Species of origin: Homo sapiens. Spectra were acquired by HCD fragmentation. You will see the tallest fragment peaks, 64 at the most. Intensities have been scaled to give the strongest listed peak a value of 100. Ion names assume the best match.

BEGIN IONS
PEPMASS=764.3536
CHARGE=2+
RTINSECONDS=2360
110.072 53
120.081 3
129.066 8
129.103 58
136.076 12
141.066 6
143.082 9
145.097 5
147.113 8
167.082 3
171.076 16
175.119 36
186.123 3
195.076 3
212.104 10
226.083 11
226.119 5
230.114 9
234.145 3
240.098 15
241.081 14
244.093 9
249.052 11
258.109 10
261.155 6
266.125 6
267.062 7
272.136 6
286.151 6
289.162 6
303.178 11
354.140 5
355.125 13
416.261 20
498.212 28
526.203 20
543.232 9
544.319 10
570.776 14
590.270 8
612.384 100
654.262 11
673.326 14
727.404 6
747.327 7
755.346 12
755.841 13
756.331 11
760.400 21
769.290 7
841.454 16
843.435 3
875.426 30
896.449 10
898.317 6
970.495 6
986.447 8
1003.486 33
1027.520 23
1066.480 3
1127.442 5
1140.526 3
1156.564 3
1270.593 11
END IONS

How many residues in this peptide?
Length: 13 residues.

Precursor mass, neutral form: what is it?
It is 1526.693 Da, since (m/z − 1.00728) × 2 gives that value.

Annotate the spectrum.
y5 = 612.384, y1 = 175.119, y9 = 1027.520, y3 = 416.261, y7 = 841.454, b2-H2O = 240.098, b2-NH3 = 241.081, b3-NH3 = 355.125, prec-NH3++ = 755.841, prec-H2O++ = 755.346, y2 = 303.178, y11 = 1270.593, b2 = 258.109, a2 = 230.114, y8 = 970.495, y6 = 727.404, y2-NH3 = 286.151, b8-H2O = 898.317, b3-H2O = 354.140, y10 = 1156.564

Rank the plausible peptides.
QENEGENDPVLQR - 0.99